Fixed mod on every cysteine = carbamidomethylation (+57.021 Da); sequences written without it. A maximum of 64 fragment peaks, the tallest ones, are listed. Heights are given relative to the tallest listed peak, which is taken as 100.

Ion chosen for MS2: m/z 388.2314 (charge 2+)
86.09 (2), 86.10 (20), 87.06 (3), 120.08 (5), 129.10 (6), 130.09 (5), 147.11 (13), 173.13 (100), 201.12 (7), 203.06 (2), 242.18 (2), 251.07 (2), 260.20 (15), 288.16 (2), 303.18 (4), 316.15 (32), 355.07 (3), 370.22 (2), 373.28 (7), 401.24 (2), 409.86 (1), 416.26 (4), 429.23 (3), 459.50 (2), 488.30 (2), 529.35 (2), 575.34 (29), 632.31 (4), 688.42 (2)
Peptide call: SLSDLLK, probability 99%
Chemical formula: C34H62N8O12
Source protein: DNA-directed RNA polymerase subunit beta' (rpoC, A0QS66)
Residues: 401-407
Measured neutral mass: 774.448 Da
Residues whose order the peaks leave open: none
Interpreted peaks: [(86.10, "imm L/I"), (129.10, "y1-H2O"), (130.09, "y1-NH3"), (147.11, "y1"), (173.13, "a2"), (201.12, "b2"), (203.06, "SD internal"), (242.18, "y2-H2O"), (260.20, "y2"), (288.16, "b3"), (316.15, "LSD internal"), (373.28, "y3"), (429.23, "LSDL internal"), (488.30, "y4"), (575.34, "y5"), (688.42, "y6")]

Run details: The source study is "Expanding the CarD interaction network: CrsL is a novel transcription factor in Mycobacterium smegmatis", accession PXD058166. In terms of species, the sample is from Mycolicibacterium smegmatis. Sample details: material: cells; genotype: ApeB-FLAG; treatment: anhydrotetracycline induction; dose: 10 ng/mL anhydrotetracycline; time: stationary phase (24 h); medium: Middlebrook 7H9 with 0.2% glycerol and 0.05% Tween 80; extract: anti-FLAG immunoprecipitation eluate. The proteins were cleaved with trypsin. The peptide ions were fragmented by HCD; the mass spectrometer was Orbitrap Fusion Lumos.